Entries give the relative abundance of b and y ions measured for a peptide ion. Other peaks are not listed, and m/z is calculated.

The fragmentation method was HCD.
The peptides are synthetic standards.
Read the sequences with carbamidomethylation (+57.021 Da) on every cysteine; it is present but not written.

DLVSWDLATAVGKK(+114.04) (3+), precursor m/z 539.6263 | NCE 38
229.118 = 100 b2
446.272 = 98 y3
545.341 = 59 y4
261.156 = 58 y1
717.425 = 56 y6
788.462 = 40 y7
389.251 = 38 y2
616.378 = 36 y5
1016.573 = 21 y9
328.187 = 16 b3
901.547 = 14 y8
415.219 = 6 b4

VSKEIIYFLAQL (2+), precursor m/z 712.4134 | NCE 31
980.545 = 100 b8
260.160 = 62 y2
833.477 = 44 b7
1093.629 = 42 b9
670.413 = 37 b6
1164.666 = 34 b10
331.198 = 28 y3
132.102 = 21 y1
490.776 = 21 b8^2+
557.329 = 21 b5
547.318 = 14 b9^2+
1109.624 = 13 y9
417.242 = 5 b7^2+
444.282 = 4 y4
591.350 = 4 y5
1292.725 = 4 b11
187.108 = 3 b2

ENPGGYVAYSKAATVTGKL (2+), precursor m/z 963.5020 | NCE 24
841.959 = 100 y17^2+
1209.684 = 14 y12
418.266 = 11 y4
1308.752 = 11 y13
897.955 = 10 b18^2+
1138.647 = 10 y11
317.218 = 7 y3
618.252 = 7 b6
717.320 = 7 b7
975.583 = 7 y10
618.382 = 6 y6
244.093 = 5 b2
260.197 = 5 y2
788.357 = 5 b8
898.981 = 5 y18^2+
517.334 = 4 y5
760.456 = 4 y8
951.421 = 4 b9
1528.837 = 4 y15
1166.548 = 3 b11
1471.816 = 3 y14
1682.911 = 3 y17

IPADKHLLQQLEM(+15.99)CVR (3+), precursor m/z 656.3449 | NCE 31
927.472 = 100 y15^2+
710.296 = 65 y5
878.945 = 59 y14^2+
823.380 = 58 y6
572.827 = 39 b10^2+
951.439 = 39 y7
775.446 = 35 b7
581.253 = 30 y4
662.362 = 30 b6
388.227 = 29 b7^2+
843.427 = 27 y13^2+
1079.497 = 27 y8
175.119 = 26 y1
785.913 = 26 y12^2+
434.218 = 20 y3
721.866 = 18 y11^2+
1192.581 = 18 y9
211.144 = 17 b2
331.685 = 9 b6^2+
508.798 = 9 b9^2+
1305.665 = 9 y10
282.181 = 3 b3
397.208 = 3 b4
1442.724 = 3 y11

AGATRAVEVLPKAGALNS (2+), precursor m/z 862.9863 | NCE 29
968.552 = 100 b10
757.420 = 37 y8
855.468 = 31 b9
969.573 = 27 y10
810.465 = 19 b17^2+
756.400 = 16 b8
632.872 = 14 b13^2+
1193.700 = 11 b12
661.383 = 8 b14^2+
870.504 = 7 y9
532.273 = 6 y6
627.357 = 6 b7
220.093 = 5 y2
457.252 = 4 b5
696.902 = 4 b15^2+
753.444 = 4 b16^2+
827.468 = 4 y17^2+
1264.737 = 4 b13
200.103 = 3 b3
428.238 = 3 b9^2+
660.367 = 3 y7
333.177 = 2 y3
461.235 = 2 y5
484.780 = 2 b10^2+
1065.605 = 2 b11
1098.615 = 2 y11
1392.796 = 2 b15
528.289 = 1 b6
533.306 = 1 b11^2+

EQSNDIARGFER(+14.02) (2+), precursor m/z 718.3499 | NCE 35
431.748 = 100 y7^2+
189.135 = 51 y1
653.829 = 31 y11^2+
522.267 = 23 y4
1247.565 = 21 b11
258.108 = 12 b2
589.799 = 9 y10^2+
489.262 = 7 y8^2+
546.283 = 6 y9^2+
1118.522 = 6 b10
375.206 = 5 y6^2+
914.433 = 5 b8
318.177 = 2 y2

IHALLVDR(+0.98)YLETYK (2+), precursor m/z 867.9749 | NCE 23
251.150 = 100 b2
1484.800 = 74 y12
322.187 = 68 b3
435.271 = 61 b4
548.355 = 56 b5
1187.594 = 51 y9
1088.526 = 46 y8
811.433 = 44 y13^2+
647.424 = 38 b6
1300.678 = 37 y10
816.414 = 25 y6
1413.762 = 23 y11
411.224 = 22 y3
540.266 = 20 y4
973.499 = 17 y7
1195.683 = 15 b10
1324.726 = 14 b11
762.451 = 13 b7
653.350 = 10 y5
310.176 = 9 y2
147.113 = 8 y1
1082.599 = 4 b9